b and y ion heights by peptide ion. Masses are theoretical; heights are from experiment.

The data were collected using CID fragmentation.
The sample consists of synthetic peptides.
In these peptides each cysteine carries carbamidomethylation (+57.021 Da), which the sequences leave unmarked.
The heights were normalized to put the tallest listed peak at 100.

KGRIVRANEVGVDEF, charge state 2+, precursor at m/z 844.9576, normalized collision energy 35
Mz 512.804 intensity 5 ann b9(2+)
Mz 554.377 intensity 2 ann b5
Mz 562.338 intensity 2 ann b10(2+)
Mz 590.849 intensity 1 ann b11(2+)
Mz 640.383 intensity 5 ann b12(2+)
Mz 665.314 intensity 1 ann y6
Mz 697.897 intensity 100 ann b13(2+)
Mz 710.478 intensity 1 ann b6
Mz 752.399 intensity 4 ann y13(2+)
Mz 762.418 intensity 18 ann b14(2+)
Mz 780.910 intensity 8 ann y14(2+)
Mz 1024.601 intensity 1 ann b9
Mz 1347.690 intensity 2 ann y12

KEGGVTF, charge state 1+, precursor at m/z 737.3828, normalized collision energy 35
Mz 258.145 intensity 27 ann b2
Mz 267.134 intensity 16 ann y2
Mz 315.166 intensity 37 ann b3
Mz 372.188 intensity 10 ann b4
Mz 423.224 intensity 2 ann y4
Mz 471.256 intensity 100 ann b5
Mz 480.245 intensity 7 ann y5
Mz 572.304 intensity 74 ann b6
Mz 609.288 intensity 18 ann y6

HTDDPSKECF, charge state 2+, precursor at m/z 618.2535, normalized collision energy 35
Mz 239.114 intensity 11 ann b2
Mz 326.117 intensity 13 ann y2
Mz 354.141 intensity 7 ann b3
Mz 455.159 intensity 4 ann y3
Mz 455.699 intensity 1 ann b8(2+)
Mz 469.168 intensity 77 ann b4
Mz 535.714 intensity 31 ann b9(2+)
Mz 566.221 intensity 3 ann b5
Mz 583.254 intensity 4 ann y4
Mz 653.253 intensity 6 ann b6
Mz 670.286 intensity 4 ann y5
Mz 767.339 intensity 100 ann y6
Mz 781.348 intensity 11 ann b7
Mz 882.366 intensity 11 ann y7
Mz 910.390 intensity 4 ann b8
Mz 997.393 intensity 17 ann y8
Mz 1098.441 intensity 11 ann y9

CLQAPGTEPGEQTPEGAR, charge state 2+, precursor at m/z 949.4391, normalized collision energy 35
Mz 402.181 intensity 17 ann b3
Mz 473.218 intensity 23 ann b4
Mz 529.273 intensity 24 ann y5
Mz 627.292 intensity 8 ann b6
Mz 630.321 intensity 11 ann y6
Mz 636.297 intensity 6 ann y12(2+)
Mz 664.807 intensity 3 ann y13(2+)
Mz 713.334 intensity 22 ann y14(2+)
Mz 728.340 intensity 9 ann b7
Mz 748.852 intensity 25 ann y15(2+)
Mz 758.379 intensity 9 ann y7
Mz 812.882 intensity 20 ann y16(2+)
Mz 857.382 intensity 46 ann b8
Mz 869.424 intensity 8 ann y17(2+)
Mz 887.422 intensity 9 ann y8
Mz 954.435 intensity 2 ann b9
Mz 1011.456 intensity 2 ann b10
Mz 1041.496 intensity 96 ann y10
Mz 1140.499 intensity 8 ann b11
Mz 1170.539 intensity 9 ann y11
Mz 1268.558 intensity 5 ann b12
Mz 1271.586 intensity 3 ann y12
Mz 1328.608 intensity 5 ann y13
Mz 1369.605 intensity 17 ann b13
Mz 1425.661 intensity 100 ann y14
Mz 1466.658 intensity 1 ann b14
Mz 1496.698 intensity 16 ann y15
Mz 1595.701 intensity 1 ann b15
Mz 1723.759 intensity 5 ann b17

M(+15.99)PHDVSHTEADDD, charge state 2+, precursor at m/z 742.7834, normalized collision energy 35
Mz 435.136 intensity 2 ann y4
Mz 497.181 intensity 7 ann b4
Mz 525.719 intensity 3 ann b9(2+)
Mz 552.210 intensity 2 ann y10(2+)
Mz 561.238 intensity 5 ann b10(2+)
Mz 564.178 intensity 1 ann y5
Mz 618.751 intensity 10 ann b11(2+)
Mz 620.739 intensity 100 ann y11(2+)
Mz 665.226 intensity 3 ann y6
Mz 676.265 intensity 14 ann b12(2+)
Mz 683.282 intensity 1 ann b6
Mz 802.285 intensity 3 ann y7
Mz 820.341 intensity 1 ann b7
Mz 889.317 intensity 2 ann y8
Mz 921.388 intensity 2 ann b8
Mz 988.385 intensity 3 ann y9
Mz 1050.431 intensity 3 ann b9
Mz 1103.412 intensity 2 ann y10
Mz 1240.471 intensity 4 ann y11

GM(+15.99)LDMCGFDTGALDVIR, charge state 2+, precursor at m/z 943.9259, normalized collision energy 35
Mz 288.203 intensity 5 ann y2
Mz 318.148 intensity 2 ann b3
Mz 387.271 intensity 19 ann y3
Mz 433.175 intensity 8 ann b4
Mz 480.261 intensity 2 ann y9(2+)
Mz 502.298 intensity 41 ann y4
Mz 564.216 intensity 15 ann b5
Mz 615.382 intensity 39 ann y5
Mz 662.322 intensity 5 ann y12(2+)
Mz 686.420 intensity 20 ann y6
Mz 724.246 intensity 27 ann b6
Mz 727.842 intensity 8 ann y13(2+)
Mz 743.441 intensity 60 ann y7
Mz 781.268 intensity 7 ann b7
Mz 785.355 intensity 5 ann y14(2+)
Mz 841.897 intensity 37 ann y15(2+)
Mz 844.489 intensity 71 ann y8
Mz 915.415 intensity 8 ann y16(2+)
Mz 928.336 intensity 35 ann b8
Mz 959.516 intensity 81 ann y9
Mz 1043.363 intensity 35 ann b9
Mz 1106.584 intensity 33 ann y10
Mz 1144.411 intensity 19 ann b10
Mz 1163.605 intensity 100 ann y11
Mz 1201.432 intensity 8 ann b11
Mz 1272.469 intensity 18 ann b12
Mz 1323.636 intensity 82 ann y12
Mz 1385.553 intensity 27 ann b13
Mz 1454.677 intensity 41 ann y13
Mz 1500.580 intensity 20 ann b14
Mz 1569.704 intensity 24 ann y14
Mz 1599.649 intensity 12 ann b15
Mz 1682.788 intensity 5 ann y15
Mz 1712.733 intensity 24 ann b16

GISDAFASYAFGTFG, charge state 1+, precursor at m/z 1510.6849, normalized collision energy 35
Mz 528.245 intensity 2 ann y5
Mz 591.277 intensity 9 ann b6
Mz 599.282 intensity 2 ann y6
Mz 662.314 intensity 7 ann b7
Mz 749.346 intensity 7 ann b8
Mz 762.346 intensity 11 ann y7
Mz 849.378 intensity 15 ann y8
Mz 912.410 intensity 20 ann b9
Mz 920.415 intensity 9 ann y9
Mz 983.447 intensity 33 ann b10
Mz 1067.483 intensity 9 ann y10
Mz 1130.515 intensity 54 ann b11
Mz 1138.520 intensity 4 ann y11
Mz 1187.537 intensity 20 ann b12
Mz 1253.547 intensity 4 ann y12
Mz 1288.584 intensity 57 ann b13
Mz 1340.579 intensity 7 ann y13
Mz 1435.653 intensity 100 ann b14

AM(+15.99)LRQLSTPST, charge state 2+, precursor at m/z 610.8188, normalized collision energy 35
Mz 207.098 intensity 1 ann y2
Mz 304.150 intensity 42 ann y3
Mz 405.198 intensity 8 ann y4
Mz 459.247 intensity 1 ann b8(2+)
Mz 488.265 intensity 2 ann b4
Mz 492.230 intensity 3 ann y5
Mz 507.774 intensity 3 ann b9(2+)
Mz 551.290 intensity 15 ann b10(2+)
Mz 575.300 intensity 5 ann y10(2+)
Mz 729.408 intensity 16 ann b6
Mz 733.373 intensity 1 ann y7
Mz 816.440 intensity 16 ann b7
Mz 889.474 intensity 1 ann y8
Mz 917.487 intensity 100 ann b8
Mz 1002.558 intensity 2 ann y9

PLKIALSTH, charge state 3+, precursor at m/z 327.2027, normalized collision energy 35
Mz 129.066 intensity 16 ann y2(2+)
Mz 156.077 intensity 35 ann y1
Mz 211.144 intensity 32 ann b2
Mz 226.665 intensity 11 ann b4(2+)
Mz 229.124 intensity 11 ann y4(2+)
Mz 257.124 intensity 11 ann y2
Mz 262.184 intensity 22 ann b5(2+)
Mz 264.642 intensity 8 ann y5(2+)
Mz 318.726 intensity 46 ann b6(2+)
Mz 321.184 intensity 41 ann y6(2+)
Mz 339.239 intensity 11 ann b3
Mz 344.156 intensity 73 ann y3
Mz 385.232 intensity 41 ann y7(2+)
Mz 412.766 intensity 5 ann b8(2+)
Mz 441.774 intensity 100 ann y8(2+)
Mz 452.323 intensity 16 ann b4
Mz 457.241 intensity 46 ann y4
Mz 523.360 intensity 8 ann b5
Mz 528.278 intensity 24 ann y5
Mz 641.362 intensity 22 ann y6

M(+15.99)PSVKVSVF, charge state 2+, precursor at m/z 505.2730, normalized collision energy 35
Mz 166.086 intensity 80 ann y1
Mz 245.095 intensity 69 ann b2
Mz 265.155 intensity 20 ann y2
Mz 329.683 intensity 9 ann b6(2+)
Mz 332.127 intensity 12 ann b3
Mz 339.713 intensity 6 ann y6(2+)
Mz 352.187 intensity 3 ann y3
Mz 373.199 intensity 6 ann b7(2+)
Mz 383.229 intensity 4 ann y7(2+)
Mz 422.733 intensity 84 ann b8(2+)
Mz 431.196 intensity 13 ann b4
Mz 431.755 intensity 35 ann y8(2+)
Mz 451.255 intensity 11 ann y4
Mz 559.291 intensity 11 ann b5
Mz 579.350 intensity 48 ann y5
Mz 658.359 intensity 26 ann b6
Mz 678.419 intensity 38 ann y6
Mz 745.391 intensity 26 ann b7
Mz 765.451 intensity 86 ann y7
Mz 844.460 intensity 100 ann b8
Mz 862.503 intensity 23 ann y8

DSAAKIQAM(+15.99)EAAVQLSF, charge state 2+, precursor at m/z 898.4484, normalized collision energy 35
Mz 345.140 intensity 4 ann b4
Mz 366.202 intensity 5 ann y3
Mz 473.235 intensity 5 ann b5
Mz 494.261 intensity 31 ann y4
Mz 531.250 intensity 1 ann b10(2+)
Mz 566.769 intensity 3 ann b11(2+)
Mz 586.320 intensity 11 ann b6
Mz 593.329 intensity 13 ann y5
Mz 602.287 intensity 13 ann b12(2+)
Mz 651.822 intensity 23 ann b13(2+)
Mz 664.366 intensity 7 ann y6
Mz 714.378 intensity 24 ann b7
Mz 715.851 intensity 26 ann b14(2+)
Mz 726.382 intensity 3 ann y13(2+)
Mz 735.404 intensity 6 ann y7
Mz 761.900 intensity 3 ann y14(2+)
Mz 772.393 intensity 100 ann b15(2+)
Mz 785.415 intensity 11 ann b8
Mz 797.419 intensity 5 ann y15(2+)
Mz 815.909 intensity 60 ann b16(2+)
Mz 840.935 intensity 10 ann y16(2+)
Mz 864.446 intensity 8 ann y8
Mz 932.451 intensity 10 ann b9
Mz 1011.482 intensity 9 ann y9
Mz 1061.493 intensity 11 ann b10
Mz 1082.519 intensity 15 ann y10
Mz 1132.530 intensity 24 ann b11
Mz 1203.567 intensity 33 ann b12
Mz 1210.577 intensity 8 ann y11
Mz 1302.636 intensity 97 ann b13
Mz 1323.661 intensity 5 ann y12
Mz 1430.694 intensity 15 ann b14
Mz 1451.756 intensity 1 ann y13
Mz 1543.778 intensity 2 ann b15

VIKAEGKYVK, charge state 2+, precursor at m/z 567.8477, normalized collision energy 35
Mz 213.160 intensity 4 ann b2
Mz 246.181 intensity 2 ann y2
Mz 341.255 intensity 5 ann b3
Mz 397.724 intensity 2 ann y7(2+)
Mz 409.245 intensity 6 ann y3
Mz 412.292 intensity 9 ann b4
Mz 445.261 intensity 2 ann b8(2+)
Mz 461.771 intensity 100 ann y8(2+)
Mz 494.795 intensity 9 ann b9(2+)
Mz 518.313 intensity 25 ann y9(2+)
Mz 537.340 intensity 8 ann y4
Mz 541.334 intensity 12 ann b5
Mz 594.361 intensity 12 ann y5
Mz 723.404 intensity 17 ann y6
Mz 726.451 intensity 5 ann b7
Mz 794.441 intensity 50 ann y7
Mz 889.514 intensity 5 ann b8
Mz 922.536 intensity 28 ann y8
Mz 988.583 intensity 24 ann b9

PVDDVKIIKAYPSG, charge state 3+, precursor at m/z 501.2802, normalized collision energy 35
Mz 197.128 intensity 8 ann b2
Mz 260.124 intensity 12 ann y3
Mz 312.155 intensity 6 ann b3
Mz 327.676 intensity 5 ann b6(2+)
Mz 384.219 intensity 7 ann b7(2+)
Mz 423.187 intensity 4 ann y4
Mz 424.747 intensity 7 ann y8(2+)
Mz 427.182 intensity 97 ann b4
Mz 440.761 intensity 4 ann b8(2+)
Mz 488.795 intensity 9 ann y9(2+)
Mz 526.251 intensity 8 ann b5
Mz 538.329 intensity 100 ann y10(2+)
Mz 540.327 intensity 6 ann b10(2+)
Mz 595.843 intensity 3 ann y11(2+)
Mz 622.320 intensity 29 ann y6
Mz 653.356 intensity 29 ann y12(2+)
Mz 654.346 intensity 13 ann b6
Mz 670.385 intensity 3 ann b12(2+)
Mz 702.890 intensity 14 ann y13(2+)
Mz 713.901 intensity 5 ann b13(2+)
Mz 735.404 intensity 20 ann y7
Mz 767.430 intensity 1 ann b7
Mz 848.488 intensity 27 ann y8
Mz 880.514 intensity 1 ann b8